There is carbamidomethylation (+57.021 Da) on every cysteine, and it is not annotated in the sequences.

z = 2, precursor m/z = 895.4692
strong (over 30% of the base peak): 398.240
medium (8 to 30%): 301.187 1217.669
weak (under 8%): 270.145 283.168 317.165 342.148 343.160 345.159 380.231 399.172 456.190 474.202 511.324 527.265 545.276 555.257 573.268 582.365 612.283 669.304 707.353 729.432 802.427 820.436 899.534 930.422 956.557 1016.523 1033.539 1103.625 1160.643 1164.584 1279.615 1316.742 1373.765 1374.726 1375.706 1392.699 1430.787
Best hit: EVMGGVGGFGGLFALPPGK 0.99
PTMs: none
Chemical formula: C83H128N20O22S
Theoretical neutral mass: 1788.9233 Da
Error: +0.3 ppm
Matched intensity: 84%
Bond coverage: 13 of 18
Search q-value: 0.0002
Protein's organism: Myxococcus xanthus
Order taken from the database: E1-M3, G11-L12, P17-K19
Fragment assignments: 398.240 y4; 1217.669 y13; 301.187 y3; 956.557 y10; 456.190 b5-H2O; 511.324 y5; 474.202 b5; 380.231 y4-H2O; 1160.643 y12; 1430.787 y16; 545.276 a6; 1103.625 y11; 729.432 y7; 573.268 b6; 342.148 b3-H2O; 1279.615 b14; 582.365 y6; 1392.699 b15; 1373.765 y15; 1316.742 y14; 555.257 b6-H2O; 399.172 b4-H2O; 345.159 int(VMGG); 899.534 y9; 669.304 b8-H2O; 612.283 b7-H2O; 930.422 b11-H2O

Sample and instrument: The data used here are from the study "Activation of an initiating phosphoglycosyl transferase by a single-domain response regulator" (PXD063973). Sample source (organism): Myxococcus xanthus DK 1622. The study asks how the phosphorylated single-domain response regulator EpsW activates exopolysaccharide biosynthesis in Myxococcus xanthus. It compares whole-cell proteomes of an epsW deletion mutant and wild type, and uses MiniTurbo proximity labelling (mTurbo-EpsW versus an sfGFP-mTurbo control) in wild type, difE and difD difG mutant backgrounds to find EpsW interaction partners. Enzymatic digestion was performed using trypsin. MS2 spectra: HCD, acquired on Orbitrap Exploris 480.